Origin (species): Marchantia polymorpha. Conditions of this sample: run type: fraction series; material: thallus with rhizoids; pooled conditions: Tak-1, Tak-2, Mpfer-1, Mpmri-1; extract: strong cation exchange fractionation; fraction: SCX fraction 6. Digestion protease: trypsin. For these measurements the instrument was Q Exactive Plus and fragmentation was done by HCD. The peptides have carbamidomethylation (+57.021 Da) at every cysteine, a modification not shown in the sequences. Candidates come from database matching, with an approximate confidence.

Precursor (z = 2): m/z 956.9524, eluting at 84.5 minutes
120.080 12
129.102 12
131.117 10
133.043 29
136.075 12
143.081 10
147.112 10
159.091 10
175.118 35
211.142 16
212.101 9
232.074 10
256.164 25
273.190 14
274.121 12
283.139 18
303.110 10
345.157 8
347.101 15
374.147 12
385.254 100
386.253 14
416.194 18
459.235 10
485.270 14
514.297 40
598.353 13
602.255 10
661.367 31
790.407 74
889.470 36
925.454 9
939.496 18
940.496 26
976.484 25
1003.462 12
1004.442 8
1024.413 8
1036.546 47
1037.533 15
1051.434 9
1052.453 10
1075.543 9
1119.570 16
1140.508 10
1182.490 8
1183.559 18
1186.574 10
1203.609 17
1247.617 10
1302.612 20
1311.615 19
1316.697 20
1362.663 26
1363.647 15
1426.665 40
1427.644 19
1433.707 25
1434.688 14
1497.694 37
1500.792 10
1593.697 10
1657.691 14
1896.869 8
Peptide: AALCADQM[Oxidation]FVEFEPIR (secure)
Modifications: oxidation on M8 | Formula: C84H129N21O26S2 | Explained intensity: 58% | Bond coverage: 13 of 15 | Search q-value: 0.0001 | From protein: Glycosyltransferase (AXG93_4510s1110, A0A176WDY9) | Protein's organism: Marchantia polymorpha | Neutral mass: 1911.890 Da
Marked peaks: 385.254 = y3, 790.407 = y6, 1036.546 = y8, 514.297 = y4, 1426.665 = y11, 1497.694 = y12, 889.470 = y7, 175.118 = y1, 661.367 = y5, 133.043 = imm C(cam), 1362.663 = y11-CH4SO, 256.164 = b3, 1433.707 = y12-CH4SO, 1311.615 = y10, 416.194 = b4, 1183.559 = y9, 211.142 = internal-PI, 347.101 = internal-CAD, 120.080 = imm F, 274.121 = internal-LC, 143.081 = b2, 232.074 = internal-CA, 602.255 = b6, 345.157 = internal-ALC, 1024.413 = b9